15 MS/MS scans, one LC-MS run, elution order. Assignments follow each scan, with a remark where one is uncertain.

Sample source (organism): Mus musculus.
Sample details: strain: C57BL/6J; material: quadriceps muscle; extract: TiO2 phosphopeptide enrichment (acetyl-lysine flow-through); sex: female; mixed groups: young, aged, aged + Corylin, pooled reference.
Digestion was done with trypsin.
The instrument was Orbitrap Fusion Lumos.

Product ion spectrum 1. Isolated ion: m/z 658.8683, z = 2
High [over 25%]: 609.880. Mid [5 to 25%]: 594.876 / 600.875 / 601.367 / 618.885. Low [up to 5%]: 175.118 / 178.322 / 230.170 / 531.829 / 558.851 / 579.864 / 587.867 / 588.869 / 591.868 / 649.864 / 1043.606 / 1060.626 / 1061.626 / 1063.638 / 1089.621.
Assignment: no reliable match

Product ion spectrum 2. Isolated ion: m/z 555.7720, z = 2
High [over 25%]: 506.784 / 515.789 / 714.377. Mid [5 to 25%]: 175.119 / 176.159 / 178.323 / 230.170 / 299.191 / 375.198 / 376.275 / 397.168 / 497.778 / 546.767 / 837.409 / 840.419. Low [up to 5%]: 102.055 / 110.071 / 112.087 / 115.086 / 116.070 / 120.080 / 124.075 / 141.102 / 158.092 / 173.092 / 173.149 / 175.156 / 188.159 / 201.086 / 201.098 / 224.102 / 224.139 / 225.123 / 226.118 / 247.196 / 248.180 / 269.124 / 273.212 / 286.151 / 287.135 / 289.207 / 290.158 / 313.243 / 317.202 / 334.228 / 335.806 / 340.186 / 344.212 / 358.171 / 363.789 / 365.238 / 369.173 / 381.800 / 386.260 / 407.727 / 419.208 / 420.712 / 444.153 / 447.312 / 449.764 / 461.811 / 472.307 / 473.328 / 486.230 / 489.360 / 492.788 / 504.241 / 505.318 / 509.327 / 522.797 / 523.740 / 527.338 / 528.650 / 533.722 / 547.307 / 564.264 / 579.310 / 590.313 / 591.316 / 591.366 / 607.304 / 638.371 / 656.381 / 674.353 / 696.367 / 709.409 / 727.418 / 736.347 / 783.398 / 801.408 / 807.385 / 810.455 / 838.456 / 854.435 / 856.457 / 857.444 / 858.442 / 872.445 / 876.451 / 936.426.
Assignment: (tmt)-S(ph)LPEAER
ID confidence: tentative, 40%
Lower-ranked matches: n/a
Matched peaks: {"506.784": "prec-H3PO4++", "714.377": "y6", "175.119": "y1", "230.170": "cleaved tag", "397.168": "b1", "375.198": "y3", "546.767": "prec-H2O++", "736.347": "b4", "112.087": "imm. R-NH3", "807.385": "b5", "158.092": "y1-NH3", "607.304": "b3", "504.241": "y4", "638.371": "b4-H3PO4", "709.409": "b5-H3PO4", "102.055": "imm. E", "936.426": "b6", "369.173": "a1", "579.310": "a3", "287.135": "y2-NH3", "838.456": "b6-H3PO4", "358.171": "y3-NH3", "486.230": "y4-H2O", "696.367": "y6-H2O", "286.151": "y2-H2O", "509.327": "b3-H3PO4", "340.186": "LPE internal"}

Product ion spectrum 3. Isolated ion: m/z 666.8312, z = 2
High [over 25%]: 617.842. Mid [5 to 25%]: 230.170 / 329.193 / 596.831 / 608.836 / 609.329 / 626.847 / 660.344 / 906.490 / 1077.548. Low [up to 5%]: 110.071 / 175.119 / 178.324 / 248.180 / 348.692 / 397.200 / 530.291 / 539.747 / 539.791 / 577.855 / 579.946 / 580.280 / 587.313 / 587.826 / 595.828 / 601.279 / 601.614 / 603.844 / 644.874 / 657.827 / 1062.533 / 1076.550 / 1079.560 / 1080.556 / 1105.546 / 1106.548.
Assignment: no reliable match

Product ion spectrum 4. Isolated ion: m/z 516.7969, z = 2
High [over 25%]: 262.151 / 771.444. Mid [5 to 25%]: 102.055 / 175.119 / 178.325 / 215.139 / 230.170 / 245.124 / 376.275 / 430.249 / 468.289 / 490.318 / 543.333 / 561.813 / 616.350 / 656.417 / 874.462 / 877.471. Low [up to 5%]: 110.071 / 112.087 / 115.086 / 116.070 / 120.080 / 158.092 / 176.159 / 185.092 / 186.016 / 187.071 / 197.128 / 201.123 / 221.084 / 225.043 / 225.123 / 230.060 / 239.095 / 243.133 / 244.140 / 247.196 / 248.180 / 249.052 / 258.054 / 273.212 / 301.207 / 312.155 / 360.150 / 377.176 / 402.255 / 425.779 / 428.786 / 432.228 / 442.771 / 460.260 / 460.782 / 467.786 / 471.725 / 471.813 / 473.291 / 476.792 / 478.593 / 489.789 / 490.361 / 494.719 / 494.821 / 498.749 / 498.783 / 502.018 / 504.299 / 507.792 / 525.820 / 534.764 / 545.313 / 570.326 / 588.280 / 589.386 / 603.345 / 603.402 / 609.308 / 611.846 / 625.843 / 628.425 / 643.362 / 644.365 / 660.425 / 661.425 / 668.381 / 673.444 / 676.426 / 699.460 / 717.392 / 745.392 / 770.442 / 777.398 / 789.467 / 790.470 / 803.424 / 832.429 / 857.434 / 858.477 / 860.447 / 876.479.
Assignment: (tmt)-EALLDSR
ID confidence: tentative, 40%
Lower-ranked matches: n/a
Matched peaks: {"262.151": "y2", "771.444": "b5", "230.170": "cleaved tag", "430.249": "b2", "543.333": "b3", "656.417": "b4", "175.119": "y1", "245.124": "y2-NH3", "102.055": "imm. E", "603.345": "y5", "507.792": "prec-H2O++", "158.092": "y1-NH3", "112.087": "imm. R-NH3", "402.255": "a2", "858.477": "b6", "360.150": "y3-NH3", "628.425": "a4", "377.176": "y3", "244.140": "y2-H2O"}

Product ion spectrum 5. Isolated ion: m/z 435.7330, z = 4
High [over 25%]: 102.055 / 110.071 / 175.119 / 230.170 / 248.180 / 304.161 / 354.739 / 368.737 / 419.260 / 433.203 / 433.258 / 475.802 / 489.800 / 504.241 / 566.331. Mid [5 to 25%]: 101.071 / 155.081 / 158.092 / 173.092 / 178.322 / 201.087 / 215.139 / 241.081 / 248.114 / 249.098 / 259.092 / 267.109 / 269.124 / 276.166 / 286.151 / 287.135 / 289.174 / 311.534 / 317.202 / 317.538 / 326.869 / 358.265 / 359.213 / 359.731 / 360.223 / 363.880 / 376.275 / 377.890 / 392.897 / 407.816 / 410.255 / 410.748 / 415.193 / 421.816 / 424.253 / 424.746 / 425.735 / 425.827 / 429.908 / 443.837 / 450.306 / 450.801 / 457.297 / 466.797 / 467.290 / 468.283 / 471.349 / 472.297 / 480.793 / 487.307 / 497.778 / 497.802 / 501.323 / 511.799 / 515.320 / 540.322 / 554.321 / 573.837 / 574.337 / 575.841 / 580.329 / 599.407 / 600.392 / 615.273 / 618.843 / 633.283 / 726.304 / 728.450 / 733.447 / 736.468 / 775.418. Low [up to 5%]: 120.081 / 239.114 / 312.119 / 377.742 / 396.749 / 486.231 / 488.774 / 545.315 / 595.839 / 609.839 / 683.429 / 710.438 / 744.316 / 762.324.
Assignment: unassigned

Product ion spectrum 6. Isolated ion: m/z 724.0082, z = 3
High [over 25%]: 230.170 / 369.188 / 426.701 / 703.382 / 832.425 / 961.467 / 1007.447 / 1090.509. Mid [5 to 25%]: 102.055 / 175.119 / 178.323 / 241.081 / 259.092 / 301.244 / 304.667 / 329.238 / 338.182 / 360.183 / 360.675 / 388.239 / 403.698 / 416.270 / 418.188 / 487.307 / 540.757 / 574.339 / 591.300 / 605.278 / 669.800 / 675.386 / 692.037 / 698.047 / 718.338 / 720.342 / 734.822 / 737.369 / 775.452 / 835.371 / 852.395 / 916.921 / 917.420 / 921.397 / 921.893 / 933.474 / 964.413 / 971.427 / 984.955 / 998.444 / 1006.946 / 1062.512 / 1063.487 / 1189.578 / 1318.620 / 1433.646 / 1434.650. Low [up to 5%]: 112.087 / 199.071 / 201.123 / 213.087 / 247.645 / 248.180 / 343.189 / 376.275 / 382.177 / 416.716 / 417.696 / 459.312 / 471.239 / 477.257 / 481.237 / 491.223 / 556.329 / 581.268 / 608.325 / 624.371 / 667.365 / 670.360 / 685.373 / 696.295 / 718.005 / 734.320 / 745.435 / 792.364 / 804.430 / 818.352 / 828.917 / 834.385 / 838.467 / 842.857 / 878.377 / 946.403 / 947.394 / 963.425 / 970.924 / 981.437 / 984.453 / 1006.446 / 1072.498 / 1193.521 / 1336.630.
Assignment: unassigned

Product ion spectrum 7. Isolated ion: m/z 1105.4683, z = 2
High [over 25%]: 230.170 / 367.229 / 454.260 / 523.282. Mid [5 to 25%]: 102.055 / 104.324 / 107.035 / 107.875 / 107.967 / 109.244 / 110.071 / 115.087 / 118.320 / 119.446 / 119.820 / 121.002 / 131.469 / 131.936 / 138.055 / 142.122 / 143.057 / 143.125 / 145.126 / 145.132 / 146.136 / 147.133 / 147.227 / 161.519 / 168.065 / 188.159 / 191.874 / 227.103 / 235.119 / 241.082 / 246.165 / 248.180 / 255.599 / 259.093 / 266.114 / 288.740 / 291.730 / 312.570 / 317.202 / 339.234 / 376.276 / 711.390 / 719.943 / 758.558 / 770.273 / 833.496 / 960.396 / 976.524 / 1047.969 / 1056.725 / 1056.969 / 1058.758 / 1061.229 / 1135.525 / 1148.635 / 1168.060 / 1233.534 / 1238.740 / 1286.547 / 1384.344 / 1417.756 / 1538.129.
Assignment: no reliable match

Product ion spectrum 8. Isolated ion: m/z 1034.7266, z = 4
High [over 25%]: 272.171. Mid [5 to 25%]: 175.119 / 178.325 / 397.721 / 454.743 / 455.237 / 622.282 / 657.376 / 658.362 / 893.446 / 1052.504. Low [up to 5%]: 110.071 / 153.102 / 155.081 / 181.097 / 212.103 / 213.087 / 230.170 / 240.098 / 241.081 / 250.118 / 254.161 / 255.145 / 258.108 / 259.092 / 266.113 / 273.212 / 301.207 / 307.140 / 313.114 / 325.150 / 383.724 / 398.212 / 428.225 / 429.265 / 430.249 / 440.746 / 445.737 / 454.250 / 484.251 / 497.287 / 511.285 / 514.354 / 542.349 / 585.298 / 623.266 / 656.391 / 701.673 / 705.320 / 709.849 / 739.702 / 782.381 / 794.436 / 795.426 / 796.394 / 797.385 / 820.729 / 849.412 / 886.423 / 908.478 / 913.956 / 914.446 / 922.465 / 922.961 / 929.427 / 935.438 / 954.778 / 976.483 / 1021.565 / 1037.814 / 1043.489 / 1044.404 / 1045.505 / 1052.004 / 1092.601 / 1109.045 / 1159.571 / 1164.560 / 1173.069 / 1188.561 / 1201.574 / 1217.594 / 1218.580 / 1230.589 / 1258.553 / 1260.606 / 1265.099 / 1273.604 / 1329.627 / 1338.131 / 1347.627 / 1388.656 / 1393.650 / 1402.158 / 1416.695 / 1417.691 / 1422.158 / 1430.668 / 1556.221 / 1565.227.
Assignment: unassigned

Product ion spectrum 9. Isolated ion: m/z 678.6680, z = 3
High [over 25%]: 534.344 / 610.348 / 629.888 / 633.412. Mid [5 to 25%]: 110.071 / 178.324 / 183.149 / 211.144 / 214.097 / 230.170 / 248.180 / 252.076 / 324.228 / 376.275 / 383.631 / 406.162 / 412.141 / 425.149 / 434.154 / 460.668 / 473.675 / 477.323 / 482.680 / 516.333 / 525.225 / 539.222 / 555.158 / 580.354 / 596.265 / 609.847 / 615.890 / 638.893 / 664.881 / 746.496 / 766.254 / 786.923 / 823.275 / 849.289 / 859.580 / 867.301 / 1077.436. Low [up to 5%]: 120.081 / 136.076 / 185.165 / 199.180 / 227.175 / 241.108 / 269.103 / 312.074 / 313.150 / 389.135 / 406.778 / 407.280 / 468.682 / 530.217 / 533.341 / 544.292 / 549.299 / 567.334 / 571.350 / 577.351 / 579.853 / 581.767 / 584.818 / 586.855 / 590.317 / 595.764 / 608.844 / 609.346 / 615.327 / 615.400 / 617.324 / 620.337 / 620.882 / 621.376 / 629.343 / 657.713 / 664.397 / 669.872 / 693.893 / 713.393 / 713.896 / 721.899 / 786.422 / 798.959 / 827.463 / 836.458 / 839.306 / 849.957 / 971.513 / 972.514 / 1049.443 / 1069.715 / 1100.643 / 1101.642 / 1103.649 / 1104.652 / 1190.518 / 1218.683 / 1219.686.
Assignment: unassigned

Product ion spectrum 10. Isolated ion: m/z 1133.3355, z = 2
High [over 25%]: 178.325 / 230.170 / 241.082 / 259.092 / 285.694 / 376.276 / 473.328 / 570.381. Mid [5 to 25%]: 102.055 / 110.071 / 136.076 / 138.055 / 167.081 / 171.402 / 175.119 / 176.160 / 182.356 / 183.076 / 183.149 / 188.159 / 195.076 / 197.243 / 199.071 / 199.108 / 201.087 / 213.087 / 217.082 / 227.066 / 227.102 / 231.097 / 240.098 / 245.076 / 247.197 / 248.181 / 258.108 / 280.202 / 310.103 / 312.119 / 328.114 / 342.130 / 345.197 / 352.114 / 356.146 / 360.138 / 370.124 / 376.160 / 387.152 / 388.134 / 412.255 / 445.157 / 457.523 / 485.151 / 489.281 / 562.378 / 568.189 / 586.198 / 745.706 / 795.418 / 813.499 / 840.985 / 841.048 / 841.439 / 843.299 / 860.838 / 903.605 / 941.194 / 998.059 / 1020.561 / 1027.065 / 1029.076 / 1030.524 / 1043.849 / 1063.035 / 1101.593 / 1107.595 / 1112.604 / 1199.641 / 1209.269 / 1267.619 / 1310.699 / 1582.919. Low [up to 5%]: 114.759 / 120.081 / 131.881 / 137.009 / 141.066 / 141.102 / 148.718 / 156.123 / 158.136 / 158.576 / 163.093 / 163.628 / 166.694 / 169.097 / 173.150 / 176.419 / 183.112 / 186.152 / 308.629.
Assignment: no confident match

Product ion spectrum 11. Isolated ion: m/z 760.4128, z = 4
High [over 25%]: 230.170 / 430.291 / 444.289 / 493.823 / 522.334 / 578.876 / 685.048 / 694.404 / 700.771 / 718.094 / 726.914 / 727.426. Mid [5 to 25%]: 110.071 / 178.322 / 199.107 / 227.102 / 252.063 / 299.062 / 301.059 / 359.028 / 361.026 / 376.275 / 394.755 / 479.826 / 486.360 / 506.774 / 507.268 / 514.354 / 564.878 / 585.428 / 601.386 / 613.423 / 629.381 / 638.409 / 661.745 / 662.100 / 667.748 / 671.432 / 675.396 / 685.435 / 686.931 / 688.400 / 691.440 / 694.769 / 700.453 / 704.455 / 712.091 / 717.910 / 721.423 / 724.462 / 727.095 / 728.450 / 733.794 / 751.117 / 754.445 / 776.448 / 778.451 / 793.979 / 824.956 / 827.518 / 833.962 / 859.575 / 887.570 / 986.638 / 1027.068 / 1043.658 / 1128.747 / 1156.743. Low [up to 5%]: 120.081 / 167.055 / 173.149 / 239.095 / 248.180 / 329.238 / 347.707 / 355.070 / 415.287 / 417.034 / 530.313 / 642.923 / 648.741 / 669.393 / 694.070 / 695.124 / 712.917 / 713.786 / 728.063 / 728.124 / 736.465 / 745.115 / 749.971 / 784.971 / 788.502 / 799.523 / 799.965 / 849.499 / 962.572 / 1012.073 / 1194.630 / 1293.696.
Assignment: no reliable match

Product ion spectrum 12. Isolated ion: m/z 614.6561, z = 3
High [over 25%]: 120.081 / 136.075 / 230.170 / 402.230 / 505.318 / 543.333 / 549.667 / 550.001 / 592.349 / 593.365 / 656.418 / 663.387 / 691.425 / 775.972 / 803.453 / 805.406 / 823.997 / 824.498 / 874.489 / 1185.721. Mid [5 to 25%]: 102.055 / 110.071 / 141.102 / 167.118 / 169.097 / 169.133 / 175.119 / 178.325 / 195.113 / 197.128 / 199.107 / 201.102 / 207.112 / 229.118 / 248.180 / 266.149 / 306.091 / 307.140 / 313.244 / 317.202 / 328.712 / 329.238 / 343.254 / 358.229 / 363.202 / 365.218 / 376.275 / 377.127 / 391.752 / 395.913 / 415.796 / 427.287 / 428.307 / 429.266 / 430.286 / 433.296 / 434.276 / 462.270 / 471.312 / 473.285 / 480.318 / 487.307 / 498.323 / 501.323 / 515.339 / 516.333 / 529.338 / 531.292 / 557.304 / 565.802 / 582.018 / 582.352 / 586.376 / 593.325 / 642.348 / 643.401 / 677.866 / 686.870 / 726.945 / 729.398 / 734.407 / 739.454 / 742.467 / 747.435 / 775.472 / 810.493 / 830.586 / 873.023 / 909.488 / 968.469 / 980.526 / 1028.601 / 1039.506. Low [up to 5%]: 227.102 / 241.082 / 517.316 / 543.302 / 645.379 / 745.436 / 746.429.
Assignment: no confident match

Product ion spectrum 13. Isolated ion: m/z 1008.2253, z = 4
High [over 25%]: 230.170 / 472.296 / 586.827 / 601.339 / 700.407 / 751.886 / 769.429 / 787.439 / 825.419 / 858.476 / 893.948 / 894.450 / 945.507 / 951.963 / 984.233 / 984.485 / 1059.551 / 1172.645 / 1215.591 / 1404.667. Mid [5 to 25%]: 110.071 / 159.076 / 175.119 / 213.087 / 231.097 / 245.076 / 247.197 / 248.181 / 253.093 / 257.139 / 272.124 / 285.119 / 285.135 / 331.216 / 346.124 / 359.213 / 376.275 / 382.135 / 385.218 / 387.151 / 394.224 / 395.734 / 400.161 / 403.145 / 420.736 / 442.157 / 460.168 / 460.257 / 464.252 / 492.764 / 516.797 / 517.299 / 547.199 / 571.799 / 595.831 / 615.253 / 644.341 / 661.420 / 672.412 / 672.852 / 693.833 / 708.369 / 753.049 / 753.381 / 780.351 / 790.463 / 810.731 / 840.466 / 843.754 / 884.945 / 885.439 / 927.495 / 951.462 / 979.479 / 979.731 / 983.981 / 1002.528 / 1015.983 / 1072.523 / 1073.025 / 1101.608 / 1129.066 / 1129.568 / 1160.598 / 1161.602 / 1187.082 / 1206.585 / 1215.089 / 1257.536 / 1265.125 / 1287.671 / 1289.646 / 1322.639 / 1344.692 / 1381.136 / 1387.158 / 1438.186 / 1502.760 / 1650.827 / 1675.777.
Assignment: unidentified

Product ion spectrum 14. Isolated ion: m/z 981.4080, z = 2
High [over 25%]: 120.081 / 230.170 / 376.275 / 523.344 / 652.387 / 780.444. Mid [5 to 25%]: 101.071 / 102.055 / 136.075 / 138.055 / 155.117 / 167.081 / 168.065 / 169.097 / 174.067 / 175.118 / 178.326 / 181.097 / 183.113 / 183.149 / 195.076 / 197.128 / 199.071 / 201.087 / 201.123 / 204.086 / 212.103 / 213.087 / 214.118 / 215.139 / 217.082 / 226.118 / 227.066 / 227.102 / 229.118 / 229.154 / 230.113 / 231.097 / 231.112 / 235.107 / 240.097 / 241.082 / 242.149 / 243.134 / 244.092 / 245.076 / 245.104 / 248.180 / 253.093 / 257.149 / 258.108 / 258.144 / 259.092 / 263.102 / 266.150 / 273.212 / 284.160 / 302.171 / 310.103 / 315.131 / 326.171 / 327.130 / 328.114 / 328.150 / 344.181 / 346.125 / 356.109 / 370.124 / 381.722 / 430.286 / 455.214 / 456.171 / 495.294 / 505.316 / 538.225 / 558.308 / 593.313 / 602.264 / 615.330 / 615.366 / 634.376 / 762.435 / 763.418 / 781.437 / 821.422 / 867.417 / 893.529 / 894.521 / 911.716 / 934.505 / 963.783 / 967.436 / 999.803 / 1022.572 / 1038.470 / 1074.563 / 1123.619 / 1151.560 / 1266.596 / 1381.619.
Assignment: none found

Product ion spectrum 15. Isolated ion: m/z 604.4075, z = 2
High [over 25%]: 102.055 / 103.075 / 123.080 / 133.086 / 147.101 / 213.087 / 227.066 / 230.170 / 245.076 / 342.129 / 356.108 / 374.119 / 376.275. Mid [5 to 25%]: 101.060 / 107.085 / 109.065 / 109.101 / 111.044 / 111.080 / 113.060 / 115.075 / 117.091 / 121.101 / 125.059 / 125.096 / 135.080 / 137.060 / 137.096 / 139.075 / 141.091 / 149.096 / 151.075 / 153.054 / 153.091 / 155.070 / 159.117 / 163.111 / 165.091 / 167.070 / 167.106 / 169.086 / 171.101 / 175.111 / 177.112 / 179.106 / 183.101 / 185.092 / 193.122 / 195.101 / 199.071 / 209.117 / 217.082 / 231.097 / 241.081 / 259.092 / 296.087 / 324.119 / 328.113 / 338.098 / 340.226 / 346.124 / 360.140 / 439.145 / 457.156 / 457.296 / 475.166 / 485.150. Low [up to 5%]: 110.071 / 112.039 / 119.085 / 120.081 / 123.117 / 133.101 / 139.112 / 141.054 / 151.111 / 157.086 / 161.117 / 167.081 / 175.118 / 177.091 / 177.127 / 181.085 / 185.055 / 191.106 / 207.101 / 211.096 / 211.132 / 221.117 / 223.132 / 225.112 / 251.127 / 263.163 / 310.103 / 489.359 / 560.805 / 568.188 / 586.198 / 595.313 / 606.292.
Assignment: no reliable match